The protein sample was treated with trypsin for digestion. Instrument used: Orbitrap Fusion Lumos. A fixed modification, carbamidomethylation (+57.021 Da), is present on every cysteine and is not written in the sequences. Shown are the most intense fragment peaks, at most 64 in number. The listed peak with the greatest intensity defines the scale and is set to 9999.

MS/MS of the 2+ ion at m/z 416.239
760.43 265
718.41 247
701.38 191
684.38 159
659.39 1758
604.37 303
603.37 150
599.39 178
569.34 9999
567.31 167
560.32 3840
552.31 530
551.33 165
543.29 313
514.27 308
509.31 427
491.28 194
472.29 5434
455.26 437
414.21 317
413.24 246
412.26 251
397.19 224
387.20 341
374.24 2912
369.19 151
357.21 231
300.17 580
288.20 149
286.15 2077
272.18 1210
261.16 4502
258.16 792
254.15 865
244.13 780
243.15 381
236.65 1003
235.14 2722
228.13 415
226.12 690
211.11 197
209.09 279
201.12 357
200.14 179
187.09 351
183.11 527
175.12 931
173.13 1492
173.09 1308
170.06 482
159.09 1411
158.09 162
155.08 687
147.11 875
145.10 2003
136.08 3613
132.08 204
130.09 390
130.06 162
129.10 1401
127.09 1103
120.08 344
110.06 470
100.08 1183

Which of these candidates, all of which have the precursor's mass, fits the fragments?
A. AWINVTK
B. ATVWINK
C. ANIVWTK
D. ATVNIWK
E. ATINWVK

(B)

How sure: high
Fragment annotation:
129.10	y1-H2O
130.09	y1-NH3
145.10	a2
147.11	y1
155.08	b2-H2O
159.09	Imm-W
173.09	b2
243.15	y2-H2O
244.13	y2-NH3
254.15	b3-H2O
261.16	y2
357.21	y3-NH3
374.24	y3
387.20	int(TVW)
414.21	int(WIN)
543.29	y4-NH3
560.32	y4
659.39	y5
760.43	y6